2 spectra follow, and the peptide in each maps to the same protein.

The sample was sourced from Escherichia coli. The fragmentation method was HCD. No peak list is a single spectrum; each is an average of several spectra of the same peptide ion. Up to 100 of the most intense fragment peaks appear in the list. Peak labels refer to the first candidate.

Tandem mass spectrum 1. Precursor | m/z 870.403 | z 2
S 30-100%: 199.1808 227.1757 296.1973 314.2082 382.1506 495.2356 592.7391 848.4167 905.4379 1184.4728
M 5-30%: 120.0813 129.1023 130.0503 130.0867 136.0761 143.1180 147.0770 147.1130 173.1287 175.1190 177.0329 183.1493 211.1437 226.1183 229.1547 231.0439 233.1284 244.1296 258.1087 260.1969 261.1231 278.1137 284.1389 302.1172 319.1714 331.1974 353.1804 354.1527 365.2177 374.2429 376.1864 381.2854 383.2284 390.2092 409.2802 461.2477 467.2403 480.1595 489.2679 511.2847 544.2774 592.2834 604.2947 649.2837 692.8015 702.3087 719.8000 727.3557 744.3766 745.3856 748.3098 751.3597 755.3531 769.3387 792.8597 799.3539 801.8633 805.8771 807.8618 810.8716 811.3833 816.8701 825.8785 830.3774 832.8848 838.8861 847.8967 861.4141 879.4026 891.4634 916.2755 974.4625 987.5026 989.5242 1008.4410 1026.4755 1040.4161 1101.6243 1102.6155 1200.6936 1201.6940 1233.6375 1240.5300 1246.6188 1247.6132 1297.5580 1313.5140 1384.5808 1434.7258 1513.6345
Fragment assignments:
120.0813 imm F
129.1023 y1-H2O
130.0867 y1-NH3
147.1130 y1
199.1808 a2
227.1757 b2
260.1969 y2
296.1973 b3-H2O
314.2082 b3
374.2429 y3
376.1864 y6^2+
409.2802 b4-H2O
489.2679 y4
604.2947 y5
702.3087 PFDDNI internal
748.3098 y11-H2O^2+
751.3597 y6
848.4167 y7
905.4379 y8
1313.5140 y9
1513.6345 y11
Proposed peptide: LLSLC[Glutathione]GPFDDNIK (prob. 99%)

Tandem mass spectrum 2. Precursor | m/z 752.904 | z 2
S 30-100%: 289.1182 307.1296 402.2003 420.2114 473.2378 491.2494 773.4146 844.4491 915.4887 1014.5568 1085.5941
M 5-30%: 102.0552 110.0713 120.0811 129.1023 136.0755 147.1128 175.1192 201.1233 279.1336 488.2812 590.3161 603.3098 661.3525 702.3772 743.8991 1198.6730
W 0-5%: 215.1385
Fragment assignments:
102.0552 imm E
136.0755 imm Y
175.1192 y1
279.1336 a2
289.1182 b2-H2O
307.1296 b2
402.2003 b3-H2O
420.2114 b3
473.2378 b4-H2O
488.2812 y4
491.2494 b4
590.3161 b5
603.3098 y5
661.3525 b6
702.3772 y6
743.8991 precursor-H2O^2+
773.4146 y7
844.4491 y8
915.4887 y9
1014.5568 y10
1085.5941 y11
1198.6730 y12
Proposed peptide: TY[Acetyl]LAVAAAVDALER (prob. 99%)

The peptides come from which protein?
PhoH-like protein (ybeZ, P0A9K3).

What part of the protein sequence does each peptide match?
LLSLCGPFDDNIK (18-30), TYLAVAAAVDALER (149-162).

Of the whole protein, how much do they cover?
The sequence coverage is 27 of 346 residues, equal to 8%.